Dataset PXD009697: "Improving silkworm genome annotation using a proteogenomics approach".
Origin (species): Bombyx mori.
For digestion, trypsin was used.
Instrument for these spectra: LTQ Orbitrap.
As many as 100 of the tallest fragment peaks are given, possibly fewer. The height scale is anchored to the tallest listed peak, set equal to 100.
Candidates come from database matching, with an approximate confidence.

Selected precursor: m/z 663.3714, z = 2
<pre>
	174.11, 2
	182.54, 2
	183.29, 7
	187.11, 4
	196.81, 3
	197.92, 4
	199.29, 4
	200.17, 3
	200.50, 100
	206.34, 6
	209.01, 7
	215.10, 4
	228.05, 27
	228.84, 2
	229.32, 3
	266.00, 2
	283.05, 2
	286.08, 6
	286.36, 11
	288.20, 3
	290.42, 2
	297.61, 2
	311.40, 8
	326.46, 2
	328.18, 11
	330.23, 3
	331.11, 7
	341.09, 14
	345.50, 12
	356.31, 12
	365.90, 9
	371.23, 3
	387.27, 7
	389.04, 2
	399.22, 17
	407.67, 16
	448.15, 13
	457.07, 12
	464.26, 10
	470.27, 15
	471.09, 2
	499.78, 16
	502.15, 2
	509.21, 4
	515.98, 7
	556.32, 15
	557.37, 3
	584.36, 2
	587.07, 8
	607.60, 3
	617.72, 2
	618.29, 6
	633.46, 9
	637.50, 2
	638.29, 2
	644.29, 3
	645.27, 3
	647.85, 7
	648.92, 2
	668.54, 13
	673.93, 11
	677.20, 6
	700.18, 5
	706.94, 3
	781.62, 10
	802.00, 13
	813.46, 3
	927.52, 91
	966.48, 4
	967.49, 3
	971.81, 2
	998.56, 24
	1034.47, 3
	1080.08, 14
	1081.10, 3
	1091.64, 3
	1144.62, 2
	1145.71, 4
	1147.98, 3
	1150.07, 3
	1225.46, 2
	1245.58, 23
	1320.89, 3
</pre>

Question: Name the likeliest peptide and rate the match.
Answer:
1. DVIAPSDAGIVIR 99%

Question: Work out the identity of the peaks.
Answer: 288.20 y_2+, 387.27 y_3+, 557.37 y_5+, 927.52 y_9+, 464.26 y_9++, 998.56 y_10+, 499.78 y_10++, 556.32 y_11++, 215.10 b_2+, 328.18 b_3+, 399.22 b_4+, 187.11 a_2+, 371.23 a_4+